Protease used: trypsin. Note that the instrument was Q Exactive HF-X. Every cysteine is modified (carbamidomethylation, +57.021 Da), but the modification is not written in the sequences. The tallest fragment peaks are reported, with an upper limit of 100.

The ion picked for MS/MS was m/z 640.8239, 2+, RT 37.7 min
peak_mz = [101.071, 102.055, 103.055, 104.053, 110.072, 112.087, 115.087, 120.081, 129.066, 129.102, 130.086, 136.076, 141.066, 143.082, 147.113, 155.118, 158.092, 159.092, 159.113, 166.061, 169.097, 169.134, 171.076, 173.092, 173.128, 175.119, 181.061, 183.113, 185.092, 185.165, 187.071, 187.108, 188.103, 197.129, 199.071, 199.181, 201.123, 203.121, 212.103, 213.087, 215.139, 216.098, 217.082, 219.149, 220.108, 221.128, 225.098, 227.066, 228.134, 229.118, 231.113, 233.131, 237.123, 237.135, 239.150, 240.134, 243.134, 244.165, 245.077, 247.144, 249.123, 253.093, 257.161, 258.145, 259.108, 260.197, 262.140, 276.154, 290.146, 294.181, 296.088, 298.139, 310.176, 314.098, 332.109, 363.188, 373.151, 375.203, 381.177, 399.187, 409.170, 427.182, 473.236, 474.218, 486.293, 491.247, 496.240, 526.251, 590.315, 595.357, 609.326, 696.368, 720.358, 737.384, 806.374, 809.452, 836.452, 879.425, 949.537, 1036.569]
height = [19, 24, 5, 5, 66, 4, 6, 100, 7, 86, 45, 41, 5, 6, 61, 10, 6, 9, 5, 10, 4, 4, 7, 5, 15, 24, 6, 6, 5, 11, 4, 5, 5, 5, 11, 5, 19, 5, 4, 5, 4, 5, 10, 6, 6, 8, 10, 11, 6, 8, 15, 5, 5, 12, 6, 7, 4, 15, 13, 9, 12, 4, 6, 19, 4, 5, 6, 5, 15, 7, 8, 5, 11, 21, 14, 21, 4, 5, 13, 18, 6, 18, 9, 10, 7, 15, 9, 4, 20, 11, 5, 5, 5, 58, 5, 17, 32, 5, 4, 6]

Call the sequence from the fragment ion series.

With a charge of 2+, the precursor at m/z 640.8239 amounts to 1279.633 Da as a neutral molecule.

From the C-terminus, the y series, with water plus one proton (19.018) as its origin:
y1 147.113: +128.095 = K
y2 262.140: +115.027 = D
y3 363.188: +101.048 = T
y4 491.247: +128.059 = Q
y5 590.315: +99.068 = V
y6 737.384: +147.069 = F
y7 836.452: +99.068 = V
y8 949.537: +113.085 = L/I
y9 1036.569: +87.032 = S
Last y ion to MH+: 244.07 = a gap that may be D + E, or M(+15.99) + P (this step gives no order)

b series, read from the N-terminus, beginning at a proton (1.007):
b2 245.077: +244.070 = a gap that may be D + E, or M(+15.99) + P (this step gives no order)
b3 332.109: +87.032 = S

Partial sequence: <244.070>SLVFVQTDK. Leu and Ile weigh the same, so both are written L.

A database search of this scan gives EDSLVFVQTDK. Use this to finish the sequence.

244.070 Da is ED, whose residues add up to 244.070.
Calculated mass 1279.630 Da; observed 1279.633 Da.

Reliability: 0.99
Peak identities: 147.113 = y1; 262.140 = y2; 363.188 = y3; 491.247 = y4; 590.315 = y5; 737.384 = y6; 836.452 = y7; 949.537 = y8; 1036.569 = y9; 245.077 = b2; 332.109 = b3; 129.102 = y1-H2O; 130.086 = y1-NH3; 473.236 = y4-H2O; 474.218 = y4-NH3; 720.358 = y6-NH3; 227.066 = b2-H2O; 314.098 = b3-H2O; 427.182 = b4-H2O; 526.251 = b5-H2O; 102.055 = a1; 217.082 = a2; 375.203 = int FVQ; 101.071 = Q immonium; 120.081 = F immonium